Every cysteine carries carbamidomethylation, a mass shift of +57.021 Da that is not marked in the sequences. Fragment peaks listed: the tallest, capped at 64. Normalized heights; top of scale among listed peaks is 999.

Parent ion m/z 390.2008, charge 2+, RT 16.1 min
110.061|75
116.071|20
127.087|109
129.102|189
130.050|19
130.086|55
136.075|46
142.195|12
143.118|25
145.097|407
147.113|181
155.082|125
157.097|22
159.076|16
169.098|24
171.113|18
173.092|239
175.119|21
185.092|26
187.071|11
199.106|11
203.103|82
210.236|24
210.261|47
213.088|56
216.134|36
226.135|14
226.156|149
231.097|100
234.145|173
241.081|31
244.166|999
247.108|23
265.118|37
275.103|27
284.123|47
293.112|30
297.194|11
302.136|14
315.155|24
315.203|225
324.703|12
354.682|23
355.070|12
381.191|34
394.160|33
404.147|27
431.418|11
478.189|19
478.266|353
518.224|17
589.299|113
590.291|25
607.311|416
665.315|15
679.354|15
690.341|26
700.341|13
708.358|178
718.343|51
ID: ATEYAPK
P(correct): 99%
Mods: none; Molecular formula: C35H54N8O12; Calculated monoisotopic mass: 778.3861 Da; Explained intensity: 81%; Organism: Homo sapiens; Neutral mass: 778.387 Da
Peak labels: 129.10 = y1-H2O; 130.09 = y1-NH3; 136.08 = imm. Y; 145.10 = a2; 147.11 = y1; 155.08 = b2-H2O; 169.10 = int. AP; 173.09 = b2; 203.10 = int. TE-CO; 213.09 = int. TE-H2O; 226.16 = y2-H2O; 231.10 = int. TE; 244.17 = y2; 265.12 = int. EY-CO; 275.10 = int. EY-H2O; 284.12 = b3-H2O; 293.11 = int. EY; 297.19 = y3-H2O; 302.14 = b3; 315.20 = y3; 354.68 = y6++; 394.16 = int. TEY; 478.27 = y4; 518.22 = b5-H2O; 589.30 = y5-H2O; 607.31 = y5; 690.34 = y6-H2O; 708.36 = y6

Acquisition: Origin (species): Homo sapiens. Proteolysis: trypsin. Recorded with HCD fragmentation (instrument: LTQ Orbitrap).